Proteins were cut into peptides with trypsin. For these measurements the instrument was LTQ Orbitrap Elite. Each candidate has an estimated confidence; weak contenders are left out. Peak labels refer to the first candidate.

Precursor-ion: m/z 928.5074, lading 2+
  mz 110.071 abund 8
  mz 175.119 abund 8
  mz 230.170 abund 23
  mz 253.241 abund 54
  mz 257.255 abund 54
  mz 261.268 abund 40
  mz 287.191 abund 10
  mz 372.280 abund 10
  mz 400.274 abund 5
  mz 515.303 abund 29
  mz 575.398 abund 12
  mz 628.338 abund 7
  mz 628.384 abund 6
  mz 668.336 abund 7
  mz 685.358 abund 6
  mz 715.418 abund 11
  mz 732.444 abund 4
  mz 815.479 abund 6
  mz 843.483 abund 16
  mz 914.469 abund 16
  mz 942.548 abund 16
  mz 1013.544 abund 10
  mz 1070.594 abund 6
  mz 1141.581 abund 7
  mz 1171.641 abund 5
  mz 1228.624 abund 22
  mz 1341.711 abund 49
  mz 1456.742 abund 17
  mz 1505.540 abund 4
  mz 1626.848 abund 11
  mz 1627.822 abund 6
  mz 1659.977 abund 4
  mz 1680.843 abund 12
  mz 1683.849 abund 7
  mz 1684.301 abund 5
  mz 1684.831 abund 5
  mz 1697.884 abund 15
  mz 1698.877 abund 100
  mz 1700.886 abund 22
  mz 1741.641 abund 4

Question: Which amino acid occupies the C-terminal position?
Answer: Arginine (R).

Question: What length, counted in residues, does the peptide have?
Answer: The peptide is 17 residues long.

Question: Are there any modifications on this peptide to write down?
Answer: Modified: yes (a TMT 6/10/11-plex tag on the N-terminus).

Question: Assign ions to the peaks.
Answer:
175.119,y1 +R
628.338,y6
685.358,y7 +G
914.469,y10 +AGT
1013.544,y11 +V
1141.581,y12 +Q
1228.624,y13 +S
1341.711,y14 +L
1456.742,y15 +D
287.191,b1 +[+229.1629]-G
400.274,b2 +I
515.303,b3 +D
628.384,b4 +L
715.418,b5 +S
843.483,b6 +Q
942.548,b7 +V
1070.594,b9 +AG
1171.641,b10 +T
668.336,y7-NH3
372.280,a2
815.479,a6
230.170,intact tag

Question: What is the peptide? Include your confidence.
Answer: [+229.1629]-GIDLSQVAGTGPGGEIR
Match confidence: firm, 99%

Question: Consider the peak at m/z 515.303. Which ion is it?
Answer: The peak at m/z 515.303 belongs to b3, i.e. the first 3 residues (GID), charge 1+.

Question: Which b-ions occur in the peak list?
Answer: b1, b2, b3, b4, b5, b6, b7, b9 and b10.

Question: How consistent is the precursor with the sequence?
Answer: The theoretical m/z is 928.5074, which gives an error of 0.0 ppm.

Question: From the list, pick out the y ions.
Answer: y1, y6, y7, y10, y11, y12, y13, y14 and y15.